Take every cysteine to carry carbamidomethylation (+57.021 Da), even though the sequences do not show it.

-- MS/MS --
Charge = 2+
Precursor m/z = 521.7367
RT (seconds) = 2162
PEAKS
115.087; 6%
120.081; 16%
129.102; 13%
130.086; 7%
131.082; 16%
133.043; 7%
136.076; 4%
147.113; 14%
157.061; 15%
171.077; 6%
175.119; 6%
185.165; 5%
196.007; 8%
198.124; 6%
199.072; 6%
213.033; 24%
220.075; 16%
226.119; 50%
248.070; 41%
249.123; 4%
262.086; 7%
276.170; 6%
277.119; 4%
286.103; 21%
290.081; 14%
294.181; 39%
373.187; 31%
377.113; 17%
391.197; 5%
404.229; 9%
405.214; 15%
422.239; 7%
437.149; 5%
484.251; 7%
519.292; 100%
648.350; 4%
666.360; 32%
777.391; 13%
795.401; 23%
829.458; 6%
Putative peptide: SCEFPQFK
Confidence: 99%
Mods: only the fixed ones
Formula: C47H67N11O14S
Mass error: -0.1 ppm
Intensity explained: 78%
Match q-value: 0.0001
Protein match: Complement factor H-related protein C (Cfhr4, Q0KHD3)
Organism: Mus musculus
Precursor neutral mass: 1041.459 Da
Stretches of unproven order: S1-C2
Ion assignments: 120.081 imm F, 129.102 y(1)-H2O, 130.086 y(1)-NH3, 133.043 imm C(cam), 147.113 y(1), 198.124 internal PQ-CO, 220.075 a(2), 226.119 internal PQ, 248.070 b(2), 249.123 internal EF-CO, 262.086 internal CE-CO, 276.170 y(2)-H2O, 277.119 internal EF, 290.081 internal CE, 294.181 y(2), 373.187 internal FPQ, 377.113 b(3), 404.229 y(3)-H2O, 405.214 y(3)-NH3, 422.239 y(3), 437.149 internal CEF, 519.292 y(4), 666.360 y(5), 777.391 y(6)-H2O, 795.401 y(6)

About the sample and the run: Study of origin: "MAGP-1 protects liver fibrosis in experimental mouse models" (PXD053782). Sample species: Mus musculus. Experimental condition: material: liver extracellular matrix scaffold; genotype: wild type (Mfap2+/+ littermate); treatment: carbon tetrachloride (CCl4) injection; time: 8 weeks of CCl4; extract: decellularized insoluble matrix, in-solution digest. The proteins had been digested by trypsin. These are HCD spectra acquired on LTQ Orbitrap Elite.